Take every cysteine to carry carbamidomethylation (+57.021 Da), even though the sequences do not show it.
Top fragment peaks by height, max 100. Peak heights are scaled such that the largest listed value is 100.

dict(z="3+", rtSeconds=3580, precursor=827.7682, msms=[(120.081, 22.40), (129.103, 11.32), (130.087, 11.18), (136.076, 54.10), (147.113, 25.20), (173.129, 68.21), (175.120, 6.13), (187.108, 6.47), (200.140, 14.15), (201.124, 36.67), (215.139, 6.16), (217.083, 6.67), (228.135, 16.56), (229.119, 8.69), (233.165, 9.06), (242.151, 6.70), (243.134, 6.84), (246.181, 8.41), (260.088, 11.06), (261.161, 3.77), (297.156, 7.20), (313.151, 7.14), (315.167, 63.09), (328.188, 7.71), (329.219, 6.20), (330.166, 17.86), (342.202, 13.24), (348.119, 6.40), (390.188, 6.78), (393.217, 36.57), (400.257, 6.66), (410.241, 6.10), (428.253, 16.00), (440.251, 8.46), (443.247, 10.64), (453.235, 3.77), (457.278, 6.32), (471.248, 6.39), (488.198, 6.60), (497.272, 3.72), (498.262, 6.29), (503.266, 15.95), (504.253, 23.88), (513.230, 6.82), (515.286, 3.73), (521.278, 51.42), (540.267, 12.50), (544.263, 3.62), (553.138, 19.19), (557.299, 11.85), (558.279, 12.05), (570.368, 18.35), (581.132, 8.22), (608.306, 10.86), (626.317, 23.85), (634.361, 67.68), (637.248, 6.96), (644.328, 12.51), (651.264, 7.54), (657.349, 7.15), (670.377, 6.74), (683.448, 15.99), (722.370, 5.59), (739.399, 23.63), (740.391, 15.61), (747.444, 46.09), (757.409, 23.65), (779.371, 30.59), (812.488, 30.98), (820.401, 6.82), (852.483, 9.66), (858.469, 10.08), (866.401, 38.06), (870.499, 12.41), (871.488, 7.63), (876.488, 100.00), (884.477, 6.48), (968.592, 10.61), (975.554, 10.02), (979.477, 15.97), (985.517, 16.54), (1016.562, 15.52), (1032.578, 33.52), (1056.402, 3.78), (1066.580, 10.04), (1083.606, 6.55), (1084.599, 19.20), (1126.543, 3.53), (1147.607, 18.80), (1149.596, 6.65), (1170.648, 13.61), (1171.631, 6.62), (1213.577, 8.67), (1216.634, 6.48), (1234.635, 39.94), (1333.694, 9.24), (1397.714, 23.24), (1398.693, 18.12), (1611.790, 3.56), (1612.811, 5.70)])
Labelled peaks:
147.113  y1
246.181  y2
393.217  y3
521.278  y4
634.361  y5
747.444  y6
876.488  y7
975.554  y8
1032.578  y9
1147.607  y10
1234.635  y11
1397.714  y12
1611.790  y14
201.124  b2
315.167  b3
428.253  b4
515.286  b5
644.328  b6
757.409  b7
870.499  b8
985.517  b9
1084.599  b10
129.103  y1-H2O
130.087  y1-NH3
329.219  y3-CH4SO
457.278  y4-CH4SO
503.266  y4-H2O
504.253  y4-NH3
683.448  y6-CH4SO
812.488  y7-CH4SO
858.469  y7-H2O
1083.606  y10-CH4SO
1216.634  y11-H2O
1333.694  y12-CH4SO
297.156  b3-H2O
410.241  b4-H2O
497.272  b5-H2O
498.262  b5-NH3
626.317  b6-H2O
739.399  b7-H2O
740.391  b7-NH3
852.483  b8-H2O
1066.580  b10-H2O
173.129  a2
400.257  a4
200.140  int. IN-CO
215.139  int. EL-CO
217.083  int. SE
228.135  int. IN
229.119  int. ID
242.151  int. LQ
243.134  int. EL
260.088  int. SDG
328.188  int. IDV
330.166  int. LSE
342.202  int. LID
471.248  int. ELID
136.076  imm. Y
Putative IDs:
1. SINLSELIDVYSDGVELLQM(ox)VK - firm
Monoisotopic mass: 2480.2720 Da
Intensity explained: 73%
Source protein: Protein FAM234B (FAM234B, A2RU67)
Location: 370-391
Organism: Homo sapiens
Observed mass: 2480.283 Da
Order taken from the database: S1-I2

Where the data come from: Sample from Homo sapiens. Digestion protease: trypsin. Fragmentation | HCD.